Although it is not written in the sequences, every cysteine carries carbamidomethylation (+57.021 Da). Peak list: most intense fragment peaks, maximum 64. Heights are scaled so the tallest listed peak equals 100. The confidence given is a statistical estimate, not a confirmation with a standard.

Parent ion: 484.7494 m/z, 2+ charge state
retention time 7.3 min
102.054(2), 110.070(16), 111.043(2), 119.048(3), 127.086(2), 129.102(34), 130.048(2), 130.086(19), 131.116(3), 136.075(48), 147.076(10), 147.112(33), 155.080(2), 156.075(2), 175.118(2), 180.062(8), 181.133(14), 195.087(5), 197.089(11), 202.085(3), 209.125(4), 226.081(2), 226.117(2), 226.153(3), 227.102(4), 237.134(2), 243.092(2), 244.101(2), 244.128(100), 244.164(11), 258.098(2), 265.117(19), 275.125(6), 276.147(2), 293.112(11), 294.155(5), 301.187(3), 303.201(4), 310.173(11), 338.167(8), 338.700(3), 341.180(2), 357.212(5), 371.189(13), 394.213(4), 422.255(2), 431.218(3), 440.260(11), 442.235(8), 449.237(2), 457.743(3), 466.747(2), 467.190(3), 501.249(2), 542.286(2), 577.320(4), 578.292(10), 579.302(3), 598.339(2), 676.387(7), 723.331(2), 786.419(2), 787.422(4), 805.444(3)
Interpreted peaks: Imm-E 102.054, Imm-H 110.070, y1-H2O+ 129.102, y1-NH3+ 130.086, Imm-Y 136.075, y1+ 147.112, a2+ 265.117, b2+ 293.112, internal HGV 294.155, y3+ 303.201, y6++ 338.700, y7-H2O++ 394.213, y4+ 440.260, y5+ 577.320, y6+ 676.387, y7-H2O+ 787.422
First choice: YEVHHGVK
Match confidence: confident
PTMs: none
Monoisotopic mass: 967.4876 Da
Precursor error: -3.4 ppm
Backbone bonds with an ion: 5 of 7
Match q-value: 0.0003
Protein: Chaperone ATPase (DASC09_034510, A0AAV5QNC4)
Residues: 286-293

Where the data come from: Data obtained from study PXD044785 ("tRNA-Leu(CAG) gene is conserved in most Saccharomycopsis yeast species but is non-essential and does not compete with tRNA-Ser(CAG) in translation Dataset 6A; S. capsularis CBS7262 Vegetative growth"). Species: Saccharomycopsis capsularis. The sample: strain: CBS7262; material: cells; time: vegetative growth, 3 days; medium: YPD agar. Digestion of the proteins employed trypsin. Note that the data were acquired on Q Exactive with HCD fragmentation.